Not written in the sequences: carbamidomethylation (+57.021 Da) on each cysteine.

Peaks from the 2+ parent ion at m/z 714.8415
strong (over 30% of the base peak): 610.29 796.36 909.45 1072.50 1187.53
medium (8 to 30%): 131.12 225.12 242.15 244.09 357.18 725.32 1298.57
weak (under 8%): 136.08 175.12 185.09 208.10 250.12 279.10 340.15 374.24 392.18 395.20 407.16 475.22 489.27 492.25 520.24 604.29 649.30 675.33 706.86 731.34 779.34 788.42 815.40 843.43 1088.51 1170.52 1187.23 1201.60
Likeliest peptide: LQDYIADSQGYR (prob. 0.99)
Modifications: none; Calculated monoisotopic mass: 1427.6681 Da; Precursor mass error: +0.2 ppm; Source protein: Uncharacterized protein LOC113494962 (LOC113494962, A0A7E5VLW1); Position in protein: 80-91
Annotation:
mz,ion
1187.53,y10
796.36,y7
909.45,y8
1072.50,y9
610.29,y5
357.18,b3
242.15,b2
725.32,y6
1298.57,y11-17
244.09,int. QD
225.12,b2-17
520.24,b4
492.25,a4
136.08,imm(Y)
407.16,int. QDY
175.12,y1
395.20,y3
392.18,int. DYI
279.10,int. DY
649.30,y11-18^2
779.34,y7-17
340.15,b3-17

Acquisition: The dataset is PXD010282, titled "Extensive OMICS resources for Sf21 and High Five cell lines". Species listed for the study: Spodoptera frugiperda and Trichoplusia ni. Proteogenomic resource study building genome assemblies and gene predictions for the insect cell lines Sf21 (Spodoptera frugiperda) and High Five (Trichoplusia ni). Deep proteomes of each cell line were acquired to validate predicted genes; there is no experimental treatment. The sample was digested using trypsin. Fragment m/z values are singly charged equivalents where a charge could be assigned, and as recorded otherwise.